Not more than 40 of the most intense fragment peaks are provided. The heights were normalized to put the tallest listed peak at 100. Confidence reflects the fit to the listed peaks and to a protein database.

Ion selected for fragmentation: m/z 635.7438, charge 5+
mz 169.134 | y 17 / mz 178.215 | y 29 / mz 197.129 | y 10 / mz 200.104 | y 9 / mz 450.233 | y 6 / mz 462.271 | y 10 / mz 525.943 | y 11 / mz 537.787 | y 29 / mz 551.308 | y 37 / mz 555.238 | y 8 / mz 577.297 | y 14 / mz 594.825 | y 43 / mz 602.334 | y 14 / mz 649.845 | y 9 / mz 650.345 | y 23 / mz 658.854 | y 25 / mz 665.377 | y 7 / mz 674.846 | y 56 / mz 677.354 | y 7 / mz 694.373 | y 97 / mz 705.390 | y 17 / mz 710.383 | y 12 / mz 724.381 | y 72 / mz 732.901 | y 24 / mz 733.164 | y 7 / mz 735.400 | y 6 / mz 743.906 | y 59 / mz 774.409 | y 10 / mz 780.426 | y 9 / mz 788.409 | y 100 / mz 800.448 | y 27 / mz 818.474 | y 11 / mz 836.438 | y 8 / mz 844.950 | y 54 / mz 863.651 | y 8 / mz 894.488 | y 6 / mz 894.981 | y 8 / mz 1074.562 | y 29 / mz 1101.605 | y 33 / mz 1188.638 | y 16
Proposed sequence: SC(cam)GLHQLLRGPEVQLVAQSPWLKDSLSR, high
Mods: carbamidomethylation on C2; Precursor mass error: +1.8 ppm; Backbone bonds with an ion: 13 of 27; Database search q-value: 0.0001; Measured neutral mass: 3173.683 Da; Residues the ladder does not order: S1-H5, Q6-E12, P20-W21, S25-R28
Peak assignments:
y4: 462.27
y5: 577.30
y6: 705.39
y7: 818.47
y9: 1101.61
y9 2+: 551.31
y10: 1188.64
y10 2+: 594.83
y11 2+: 658.85
y12 2+: 694.37
y13 2+: 743.91
y14 2+: 800.45
b5: 555.24
b12 2+: 674.85
b12 3+: 450.23
b13 2+: 724.38
b14 2+: 788.41
b14 3+: 525.94
b15 2+: 844.95
b16 2+: 894.49
y11-H2O 2+: 649.85
y11-NH3 2+: 650.35
y13-NH3 2+: 735.40
b15-NH3 2+: 836.44
int AQ: 200.10

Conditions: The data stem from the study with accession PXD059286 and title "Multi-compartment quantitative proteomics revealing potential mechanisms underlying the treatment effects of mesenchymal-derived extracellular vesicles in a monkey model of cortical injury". Sampled organism(s): Macaca mulatta. Sample details: material: depleted plasma; health: cortical injury of primary motor cortex; time: 14 days after injury (before second infusion). Digested with trypsin. Mass spectrometer: Orbitrap Fusion Lumos. Fragmentation method: HCD.